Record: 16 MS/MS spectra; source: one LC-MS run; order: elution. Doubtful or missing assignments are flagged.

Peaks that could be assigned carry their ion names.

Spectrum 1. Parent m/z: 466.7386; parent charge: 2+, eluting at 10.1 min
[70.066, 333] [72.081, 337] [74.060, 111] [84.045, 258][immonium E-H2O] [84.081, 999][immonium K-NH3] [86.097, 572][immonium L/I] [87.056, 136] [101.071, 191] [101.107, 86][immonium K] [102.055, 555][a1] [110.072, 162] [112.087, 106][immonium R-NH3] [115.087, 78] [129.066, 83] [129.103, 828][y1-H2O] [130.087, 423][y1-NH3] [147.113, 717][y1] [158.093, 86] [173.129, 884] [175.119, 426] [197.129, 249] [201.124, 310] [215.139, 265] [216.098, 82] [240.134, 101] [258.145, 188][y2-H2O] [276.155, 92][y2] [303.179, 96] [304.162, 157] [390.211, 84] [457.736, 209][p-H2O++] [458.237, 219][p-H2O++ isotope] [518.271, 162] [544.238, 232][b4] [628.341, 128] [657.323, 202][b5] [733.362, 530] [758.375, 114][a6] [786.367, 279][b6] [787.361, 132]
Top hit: EREEIEK - 60% or none of these - 40%
Observed mass: 931.463 Da

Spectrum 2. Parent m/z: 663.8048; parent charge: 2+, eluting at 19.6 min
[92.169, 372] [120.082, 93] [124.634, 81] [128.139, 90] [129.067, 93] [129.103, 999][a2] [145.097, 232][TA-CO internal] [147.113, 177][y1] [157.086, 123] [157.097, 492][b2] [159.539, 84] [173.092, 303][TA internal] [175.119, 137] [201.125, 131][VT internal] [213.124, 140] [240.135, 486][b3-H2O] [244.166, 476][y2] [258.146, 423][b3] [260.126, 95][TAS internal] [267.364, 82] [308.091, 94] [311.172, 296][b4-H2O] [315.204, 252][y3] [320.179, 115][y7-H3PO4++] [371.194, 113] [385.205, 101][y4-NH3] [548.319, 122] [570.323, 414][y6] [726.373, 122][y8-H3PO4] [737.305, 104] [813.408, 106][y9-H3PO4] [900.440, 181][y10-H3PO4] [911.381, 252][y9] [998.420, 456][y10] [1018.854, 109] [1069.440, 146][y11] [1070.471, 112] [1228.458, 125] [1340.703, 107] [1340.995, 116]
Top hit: GVTASSSS[Phospho]PASAPK - 85% or GVTASSS[Phospho]SPASAPK - 10%
The fragments leave the site open.
Intensity explained: 73%
Bonds covered: 8 of 13
Observed mass: 1325.595 Da

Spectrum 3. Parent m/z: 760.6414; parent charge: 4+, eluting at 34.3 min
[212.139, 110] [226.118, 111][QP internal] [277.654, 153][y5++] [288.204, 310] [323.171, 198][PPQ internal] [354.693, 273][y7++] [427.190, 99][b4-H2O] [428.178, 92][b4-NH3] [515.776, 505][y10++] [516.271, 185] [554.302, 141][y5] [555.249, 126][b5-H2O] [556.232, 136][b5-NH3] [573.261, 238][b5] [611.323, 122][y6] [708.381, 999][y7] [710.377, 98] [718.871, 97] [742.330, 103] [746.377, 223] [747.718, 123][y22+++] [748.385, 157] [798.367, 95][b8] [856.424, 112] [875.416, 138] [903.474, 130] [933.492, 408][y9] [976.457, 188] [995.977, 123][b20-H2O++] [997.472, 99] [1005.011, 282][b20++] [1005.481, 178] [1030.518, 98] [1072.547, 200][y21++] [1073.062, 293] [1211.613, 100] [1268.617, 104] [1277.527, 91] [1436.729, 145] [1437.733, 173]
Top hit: QTSQQPAGPPAQQRPPPQGGPPQPGPGPQR with an M+1 precursor - 75% or QTSQQPAGPPAQQRPPPQ[Deamidated]GGPPQPGPGPQR - 5% or none of these - 20%
Observed mass: 3038.536 Da (M+1 peak)

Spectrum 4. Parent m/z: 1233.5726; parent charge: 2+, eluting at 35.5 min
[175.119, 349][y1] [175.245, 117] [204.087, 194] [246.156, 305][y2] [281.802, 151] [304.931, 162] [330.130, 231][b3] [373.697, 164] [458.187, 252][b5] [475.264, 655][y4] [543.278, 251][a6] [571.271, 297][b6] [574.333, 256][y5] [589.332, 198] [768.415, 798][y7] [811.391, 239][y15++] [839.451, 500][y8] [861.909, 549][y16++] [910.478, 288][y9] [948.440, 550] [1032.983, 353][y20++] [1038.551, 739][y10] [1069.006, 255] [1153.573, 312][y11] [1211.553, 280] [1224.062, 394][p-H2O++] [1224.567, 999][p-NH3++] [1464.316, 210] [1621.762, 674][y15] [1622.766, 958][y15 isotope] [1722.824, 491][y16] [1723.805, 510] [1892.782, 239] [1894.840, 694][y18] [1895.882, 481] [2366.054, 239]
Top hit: AEEAGIGDTPNQEDQAAGHVTQAR with an M+1 precursor - 75% or none of these - 25%
Observed mass: 2465.131 Da (M+1 peak)

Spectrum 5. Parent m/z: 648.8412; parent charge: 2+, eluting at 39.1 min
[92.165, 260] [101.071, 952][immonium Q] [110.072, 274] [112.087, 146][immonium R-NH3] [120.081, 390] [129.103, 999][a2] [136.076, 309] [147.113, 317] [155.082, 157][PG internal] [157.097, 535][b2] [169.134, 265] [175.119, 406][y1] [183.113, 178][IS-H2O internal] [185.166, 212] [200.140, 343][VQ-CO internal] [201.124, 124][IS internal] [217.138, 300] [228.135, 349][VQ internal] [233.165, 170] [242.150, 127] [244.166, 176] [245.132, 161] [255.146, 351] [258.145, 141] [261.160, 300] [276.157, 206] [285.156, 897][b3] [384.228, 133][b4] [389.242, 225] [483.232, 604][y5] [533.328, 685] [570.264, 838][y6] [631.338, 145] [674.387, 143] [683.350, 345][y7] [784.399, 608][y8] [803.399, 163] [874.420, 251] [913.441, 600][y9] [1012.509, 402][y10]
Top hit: GVQVETISPGD[Dehydrated]GR - 85% or none of these - 15%
Intensity explained: 61%
Bonds covered: 8 of 12
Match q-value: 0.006
Observed mass: 1295.668 Da

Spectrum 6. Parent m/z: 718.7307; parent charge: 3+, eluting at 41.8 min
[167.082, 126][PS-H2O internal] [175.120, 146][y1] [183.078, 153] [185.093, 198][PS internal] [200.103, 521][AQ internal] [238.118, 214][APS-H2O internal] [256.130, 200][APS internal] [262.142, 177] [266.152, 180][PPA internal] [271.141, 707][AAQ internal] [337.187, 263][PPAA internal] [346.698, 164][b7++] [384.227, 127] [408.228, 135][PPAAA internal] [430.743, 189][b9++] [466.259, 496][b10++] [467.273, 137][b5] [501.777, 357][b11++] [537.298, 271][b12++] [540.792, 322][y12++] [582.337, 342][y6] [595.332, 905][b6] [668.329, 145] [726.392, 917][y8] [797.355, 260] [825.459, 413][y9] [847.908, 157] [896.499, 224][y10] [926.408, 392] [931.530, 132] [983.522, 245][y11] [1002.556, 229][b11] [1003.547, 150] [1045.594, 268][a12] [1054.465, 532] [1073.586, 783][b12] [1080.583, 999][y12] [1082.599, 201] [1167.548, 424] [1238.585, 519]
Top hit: RAPAAQPPAAAAPSAVGSPAAAPR with an M+1 precursor - 90%
Intensity explained: 75%
Bonds covered: 13 of 23
Observed mass: 2153.170 Da (M+1 peak)

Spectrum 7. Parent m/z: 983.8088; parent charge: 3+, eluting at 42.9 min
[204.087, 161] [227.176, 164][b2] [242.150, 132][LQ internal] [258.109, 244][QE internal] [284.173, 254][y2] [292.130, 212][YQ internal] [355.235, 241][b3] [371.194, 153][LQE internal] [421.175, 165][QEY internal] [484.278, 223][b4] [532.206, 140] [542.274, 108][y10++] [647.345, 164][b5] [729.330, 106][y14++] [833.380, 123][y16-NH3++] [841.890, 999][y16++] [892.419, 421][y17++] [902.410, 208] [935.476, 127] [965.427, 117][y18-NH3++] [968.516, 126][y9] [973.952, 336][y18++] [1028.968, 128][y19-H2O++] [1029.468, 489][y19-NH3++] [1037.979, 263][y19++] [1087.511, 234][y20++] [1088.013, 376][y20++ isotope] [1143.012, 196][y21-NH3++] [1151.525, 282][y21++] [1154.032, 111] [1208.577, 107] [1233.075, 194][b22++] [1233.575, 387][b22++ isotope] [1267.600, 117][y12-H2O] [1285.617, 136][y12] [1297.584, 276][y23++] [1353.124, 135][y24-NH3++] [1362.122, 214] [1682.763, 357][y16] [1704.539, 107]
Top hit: ILQEYQVQYTPQGDSDDGKGNQTVHK with an M+1 precursor - 85% or ILQEYQ[Deamidated]VQYTPQGDSDDGKGNQTVHK - 5%
Either deamidation, or the instrument picked a heavier isotope.
Intensity explained: 87%
Bonds covered: 15 of 25
Observed mass: 2948.405 Da (M+1 peak)

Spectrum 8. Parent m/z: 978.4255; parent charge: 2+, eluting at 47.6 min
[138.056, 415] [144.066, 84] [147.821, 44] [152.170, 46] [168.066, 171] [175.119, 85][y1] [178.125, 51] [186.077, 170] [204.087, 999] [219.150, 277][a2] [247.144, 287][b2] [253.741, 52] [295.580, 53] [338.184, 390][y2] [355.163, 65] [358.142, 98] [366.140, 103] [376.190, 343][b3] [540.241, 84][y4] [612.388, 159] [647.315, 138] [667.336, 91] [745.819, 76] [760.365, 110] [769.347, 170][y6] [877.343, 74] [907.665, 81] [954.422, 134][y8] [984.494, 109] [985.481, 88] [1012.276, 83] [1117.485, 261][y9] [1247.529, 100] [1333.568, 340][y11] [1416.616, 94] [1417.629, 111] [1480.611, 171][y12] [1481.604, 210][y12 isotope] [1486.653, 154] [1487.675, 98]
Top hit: FVEVM[Oxidation]SEYNATQSDYR with an M+1 precursor - 85% or none of these - 15%
Intensity explained: 41%
Bonds covered: 10 of 15
Observed mass: 1954.836 Da (M+1 peak)

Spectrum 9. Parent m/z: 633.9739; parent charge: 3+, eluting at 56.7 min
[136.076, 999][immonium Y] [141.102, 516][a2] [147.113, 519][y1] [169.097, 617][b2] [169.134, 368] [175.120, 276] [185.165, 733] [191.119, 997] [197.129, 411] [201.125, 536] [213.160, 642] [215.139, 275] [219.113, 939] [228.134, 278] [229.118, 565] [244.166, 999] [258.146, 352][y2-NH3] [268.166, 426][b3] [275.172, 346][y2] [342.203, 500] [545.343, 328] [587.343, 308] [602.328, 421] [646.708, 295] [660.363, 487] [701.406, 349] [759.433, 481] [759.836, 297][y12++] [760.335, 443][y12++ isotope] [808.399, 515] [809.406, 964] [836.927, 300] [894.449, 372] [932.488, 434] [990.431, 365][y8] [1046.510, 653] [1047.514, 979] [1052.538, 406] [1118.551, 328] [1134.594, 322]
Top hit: APVIWDNIHANDYDQK with an M+1 precursor - 75% or APVIWDN[Deamidated]IHANDYDQK - 10% or none of these - 15%
Either deamidation, or the instrument picked a heavier isotope.
Observed mass: 1898.900 Da (M+1 peak)

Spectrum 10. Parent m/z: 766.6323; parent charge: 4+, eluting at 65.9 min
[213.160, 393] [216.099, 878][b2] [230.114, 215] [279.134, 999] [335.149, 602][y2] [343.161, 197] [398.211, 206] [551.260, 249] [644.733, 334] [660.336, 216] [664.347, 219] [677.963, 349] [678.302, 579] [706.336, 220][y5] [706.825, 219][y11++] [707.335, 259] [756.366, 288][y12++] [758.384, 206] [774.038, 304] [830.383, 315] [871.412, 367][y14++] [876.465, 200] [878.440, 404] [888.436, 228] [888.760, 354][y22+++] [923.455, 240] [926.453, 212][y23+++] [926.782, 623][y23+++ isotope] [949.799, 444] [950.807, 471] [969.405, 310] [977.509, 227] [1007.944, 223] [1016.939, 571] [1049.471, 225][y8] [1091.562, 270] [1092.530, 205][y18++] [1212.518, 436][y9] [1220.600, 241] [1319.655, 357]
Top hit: NTALETLHQNSITQ[Deamidated]VSIYEVDKQDC[Carbamidomethyl]R - 65% or NTALETLHQNSITQVSIYEVDKQDC[Carbamidomethyl]R with an M+1 precursor - 20% or none of these - 15%
Either deamidation, or the instrument picked a heavier isotope.
Observed mass: 3062.500 Da

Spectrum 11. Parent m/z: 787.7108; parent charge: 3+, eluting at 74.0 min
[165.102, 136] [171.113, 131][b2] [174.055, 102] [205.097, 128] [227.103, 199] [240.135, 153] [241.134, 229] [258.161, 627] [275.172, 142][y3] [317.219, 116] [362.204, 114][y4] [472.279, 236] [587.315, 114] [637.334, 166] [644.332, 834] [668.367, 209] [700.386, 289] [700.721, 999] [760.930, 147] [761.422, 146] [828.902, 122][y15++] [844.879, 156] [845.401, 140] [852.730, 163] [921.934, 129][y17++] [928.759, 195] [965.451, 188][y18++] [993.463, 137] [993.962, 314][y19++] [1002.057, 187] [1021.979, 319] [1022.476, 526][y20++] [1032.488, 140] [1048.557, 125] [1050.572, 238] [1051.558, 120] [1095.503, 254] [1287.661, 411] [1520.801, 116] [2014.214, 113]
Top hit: GLFGGSGQ[Deamidated]TFDREELFGEASAGK - 85% or none of these - 15%
Intensity explained: 18%
Bonds covered: 8 of 22
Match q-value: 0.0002
Observed mass: 2360.111 Da

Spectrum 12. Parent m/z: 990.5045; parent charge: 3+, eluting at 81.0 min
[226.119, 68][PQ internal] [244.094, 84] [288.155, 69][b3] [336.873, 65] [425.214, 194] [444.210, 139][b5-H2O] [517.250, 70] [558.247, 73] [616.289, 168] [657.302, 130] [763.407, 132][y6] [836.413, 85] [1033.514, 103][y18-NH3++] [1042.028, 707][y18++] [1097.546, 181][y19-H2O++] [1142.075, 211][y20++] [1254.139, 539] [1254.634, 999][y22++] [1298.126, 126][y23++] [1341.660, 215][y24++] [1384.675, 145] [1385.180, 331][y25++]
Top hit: SLSSSPQAQ[Deamidated]PPRPAELSDEEVAELFQR - 50% or SLSSSPQAQPPRPAELSDEEVAELFQR with an M+1 precursor - 30% or SLSSSPQ[Deamidated]AQPPRPAELSDEEVAELFQR - 5%
Observed mass: 2968.492 Da

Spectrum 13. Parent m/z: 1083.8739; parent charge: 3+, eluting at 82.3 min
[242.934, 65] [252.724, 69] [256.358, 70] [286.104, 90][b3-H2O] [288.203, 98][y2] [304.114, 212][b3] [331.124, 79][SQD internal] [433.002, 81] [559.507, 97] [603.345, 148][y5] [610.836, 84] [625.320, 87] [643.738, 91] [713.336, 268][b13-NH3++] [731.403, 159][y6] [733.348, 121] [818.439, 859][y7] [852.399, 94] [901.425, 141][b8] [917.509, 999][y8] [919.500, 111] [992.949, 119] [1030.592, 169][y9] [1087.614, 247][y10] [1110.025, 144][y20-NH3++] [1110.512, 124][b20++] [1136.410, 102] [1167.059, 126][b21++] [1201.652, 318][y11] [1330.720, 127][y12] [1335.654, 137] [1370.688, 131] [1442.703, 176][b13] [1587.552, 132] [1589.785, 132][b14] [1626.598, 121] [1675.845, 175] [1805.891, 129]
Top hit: SESLQQN[Deamidated]LLHGYAFSQDENGIVSQSEVIR - 30% or SESLQQ[Deamidated]NLLHGYAFSQDENGIVSQSEVIR - 20% or SESLQQNLLHGYAFSQDENGIVSQSEVIR with an M+1 precursor - 20% or SESLQ[Deamidated]QNLLHGYAFSQDENGIVSQSEVIR - 15% or none of these - 15%
Observed mass: 3248.600 Da

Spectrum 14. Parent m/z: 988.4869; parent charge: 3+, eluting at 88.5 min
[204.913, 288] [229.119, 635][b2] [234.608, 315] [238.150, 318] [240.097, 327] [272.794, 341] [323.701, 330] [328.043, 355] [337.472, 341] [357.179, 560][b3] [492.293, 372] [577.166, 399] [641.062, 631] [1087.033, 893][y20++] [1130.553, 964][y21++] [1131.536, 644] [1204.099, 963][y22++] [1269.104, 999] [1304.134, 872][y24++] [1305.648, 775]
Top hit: VEQAEFSDLNLVAHANGGFSVDM[Oxidation]EVLR - 40% or none of these - 60%
Observed mass: 2962.439 Da

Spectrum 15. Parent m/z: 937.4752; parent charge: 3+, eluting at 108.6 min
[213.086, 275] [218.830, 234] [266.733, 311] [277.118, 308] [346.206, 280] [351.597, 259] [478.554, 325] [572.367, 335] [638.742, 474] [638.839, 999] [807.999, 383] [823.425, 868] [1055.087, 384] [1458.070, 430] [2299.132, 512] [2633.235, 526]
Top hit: no peptide assigned
Observed mass: 2809.404 Da

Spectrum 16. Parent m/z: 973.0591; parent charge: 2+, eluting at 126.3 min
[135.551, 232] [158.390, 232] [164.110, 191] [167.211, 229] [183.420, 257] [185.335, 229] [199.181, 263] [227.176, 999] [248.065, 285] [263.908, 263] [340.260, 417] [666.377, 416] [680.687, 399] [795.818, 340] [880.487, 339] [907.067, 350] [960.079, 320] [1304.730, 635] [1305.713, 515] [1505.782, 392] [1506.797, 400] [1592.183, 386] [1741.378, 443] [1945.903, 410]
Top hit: unidentified
Observed mass: 1944.104 Da

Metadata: Biological source: Mus musculus. Sample details: material: brain tryptic digest; dose: 100 ng peptide injected. Digest: trypsin. Instrument used: Q Exactive. Fragmentation used: HCD.